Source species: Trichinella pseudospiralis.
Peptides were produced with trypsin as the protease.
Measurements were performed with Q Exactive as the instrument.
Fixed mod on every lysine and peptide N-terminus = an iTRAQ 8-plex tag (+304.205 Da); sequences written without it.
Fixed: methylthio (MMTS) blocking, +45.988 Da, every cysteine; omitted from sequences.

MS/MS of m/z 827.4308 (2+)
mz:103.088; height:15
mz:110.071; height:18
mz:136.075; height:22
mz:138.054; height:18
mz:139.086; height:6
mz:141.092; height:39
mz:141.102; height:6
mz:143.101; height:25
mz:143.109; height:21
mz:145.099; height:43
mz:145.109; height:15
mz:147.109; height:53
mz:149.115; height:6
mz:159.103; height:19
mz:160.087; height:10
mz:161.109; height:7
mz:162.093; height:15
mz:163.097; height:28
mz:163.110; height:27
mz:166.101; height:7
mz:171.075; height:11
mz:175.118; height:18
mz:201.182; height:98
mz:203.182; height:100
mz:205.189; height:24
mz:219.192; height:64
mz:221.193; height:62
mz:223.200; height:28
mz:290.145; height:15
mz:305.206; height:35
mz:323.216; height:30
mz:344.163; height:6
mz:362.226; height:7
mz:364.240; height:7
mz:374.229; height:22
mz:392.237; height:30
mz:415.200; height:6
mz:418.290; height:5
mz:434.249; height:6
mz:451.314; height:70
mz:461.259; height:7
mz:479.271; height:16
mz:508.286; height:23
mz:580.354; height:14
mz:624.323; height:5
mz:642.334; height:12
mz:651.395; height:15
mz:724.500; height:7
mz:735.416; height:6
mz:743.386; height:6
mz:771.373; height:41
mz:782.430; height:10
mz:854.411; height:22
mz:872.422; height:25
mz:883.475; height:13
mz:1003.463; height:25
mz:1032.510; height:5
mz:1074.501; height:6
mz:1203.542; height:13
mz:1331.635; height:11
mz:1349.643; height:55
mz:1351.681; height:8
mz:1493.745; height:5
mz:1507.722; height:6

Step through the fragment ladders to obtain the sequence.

The precursor sits at m/z 827.4308 with charge 2+, so the neutral mass is 1652.847 Da.

y fragments, read from the C-terminus, starting with one water and one proton (19.018):
y1 451.314: +432.296 = K(+304.21)
y2 580.354: +129.040 = E
y3 651.395: +71.041 = A
y4 782.430: +131.035 = M
y5 883.475: +101.045 = T
Step from the last y ion to MH+: 770.38 = a gap, not read here

b series, read from the N-terminus, starting from a proton (1.007):
b1 392.237: +391.230 = S with the terminal +304.21
b2 479.271: +87.034 = S
b3 642.334: +163.063 = Y
b4 771.373: +129.039 = E
b5 872.422: +101.049 = T
b6 1003.463: +131.041 = M
b7 1074.501: +71.038 = A
b8 1203.542: +129.041 = E
From: last b ion; to: whole peptide (MH+ - H2O); difference: 432.30 = K(+304.21)

It matches SSYETMAEK, which is 1652.854 Da by calculation.

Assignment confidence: high
Identified fragments:
451.314 → y(1)
580.354 → y(2)
651.395 → y(3)
782.430 → y(4)
883.475 → y(5)
392.237 → b(1)
479.271 → b(2)
642.334 → b(3)
771.373 → b(4)
872.422 → b(5)
1003.463 → b(6)
1074.501 → b(7)
1203.542 → b(8)
461.259 → b(2)-H2O
624.323 → b(3)-H2O
854.411 → b(5)-H2O
364.240 → a(1)
743.386 → a(4)
136.075 → Y immonium